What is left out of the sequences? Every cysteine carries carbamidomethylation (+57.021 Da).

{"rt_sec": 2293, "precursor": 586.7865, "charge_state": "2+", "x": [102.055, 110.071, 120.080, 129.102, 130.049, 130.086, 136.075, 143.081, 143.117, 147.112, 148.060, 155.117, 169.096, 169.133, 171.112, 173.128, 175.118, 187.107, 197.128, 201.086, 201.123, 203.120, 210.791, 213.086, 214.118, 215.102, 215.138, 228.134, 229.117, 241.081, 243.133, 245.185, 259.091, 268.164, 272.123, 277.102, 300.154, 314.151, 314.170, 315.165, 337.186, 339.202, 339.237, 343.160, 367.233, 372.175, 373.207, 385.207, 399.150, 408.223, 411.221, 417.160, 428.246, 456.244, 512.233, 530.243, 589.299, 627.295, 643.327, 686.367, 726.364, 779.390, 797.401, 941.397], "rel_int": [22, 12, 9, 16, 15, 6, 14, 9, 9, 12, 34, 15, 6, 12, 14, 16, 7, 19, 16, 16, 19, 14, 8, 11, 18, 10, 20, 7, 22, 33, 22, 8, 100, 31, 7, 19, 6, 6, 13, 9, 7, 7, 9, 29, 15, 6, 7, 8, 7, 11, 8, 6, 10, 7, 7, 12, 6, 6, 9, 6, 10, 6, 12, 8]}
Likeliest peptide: IEESAPVAVEE
Est. probability: 99%
Precursor error: -2.0 ppm
Intensity explained: 42%
Cleavages seen: 8 of 10
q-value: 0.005
Source protein: Na(+)/H(+) exchange regulatory cofactor NHE-RF1-like (LOC116300885, A0A6P8IG82)
Precursor neutral mass: 1171.558 Da
Cleavage: one end was not made by the enzyme
Assigned peaks: 148.060 y1+; 277.102 y2+; 643.327 y6+; 243.133 b2+; 372.175 b3+; 530.243 b5+; 627.295 b6+; 726.364 b7+; 797.401 b8+; 130.049 y1-H2O+; 259.091 y2-H2O+; 512.233 b5-H2O+; 779.390 b8-H2O+; 215.138 a2+; 268.164 int. APV; 300.154 int. AVE; 339.202 int. APVA; 367.233 int. PVAV; 417.160 int. EESA; 102.055 immonium E

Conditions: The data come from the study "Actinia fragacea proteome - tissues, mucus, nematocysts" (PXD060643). organism=Actinia fragacea. Conditions of this sample: extract: SDT buffer protein extract, trypsin digest. Enzyme used for proteolysis: trypsin. Data were collected with HCD fragmentation on Q Exactive HF.